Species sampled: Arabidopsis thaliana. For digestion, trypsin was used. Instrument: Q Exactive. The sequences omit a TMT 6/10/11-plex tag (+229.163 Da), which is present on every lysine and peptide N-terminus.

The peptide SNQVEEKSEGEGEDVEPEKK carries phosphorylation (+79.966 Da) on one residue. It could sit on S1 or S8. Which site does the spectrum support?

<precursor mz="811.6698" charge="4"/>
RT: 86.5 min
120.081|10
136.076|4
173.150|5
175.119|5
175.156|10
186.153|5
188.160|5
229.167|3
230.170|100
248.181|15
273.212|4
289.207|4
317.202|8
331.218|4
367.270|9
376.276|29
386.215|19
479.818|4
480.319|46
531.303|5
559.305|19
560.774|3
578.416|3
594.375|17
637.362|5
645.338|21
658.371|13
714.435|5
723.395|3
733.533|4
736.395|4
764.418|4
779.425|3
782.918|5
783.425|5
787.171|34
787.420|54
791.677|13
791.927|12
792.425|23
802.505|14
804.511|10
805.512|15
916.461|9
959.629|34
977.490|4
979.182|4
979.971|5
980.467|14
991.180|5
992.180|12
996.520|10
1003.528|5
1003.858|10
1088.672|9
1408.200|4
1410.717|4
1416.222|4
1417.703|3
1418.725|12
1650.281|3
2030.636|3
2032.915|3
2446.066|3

The modification is assigned to S8: SNQVEEKS(ph)EGEGEDVEPEKK. Evidence: b3 at 559.305, b4 at 658.371 and b5 at 787.420. Fits S8. Does not fit S1.

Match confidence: 99%
Fragment ions:
230.170 whole tag
787.420 b5
480.319 y4²⁺
787.171 prec-H3PO4⁴⁺
959.629 y4
376.276 y1
559.305 b3
594.375 y6²⁺
658.371 b4
916.461 b6
1088.672 y5
367.270 y2²⁺
317.202 b1
979.971 b14-H3PO4²⁺
637.362 b7²⁺
736.395 b9-H3PO4²⁺
733.533 y2
289.207 a1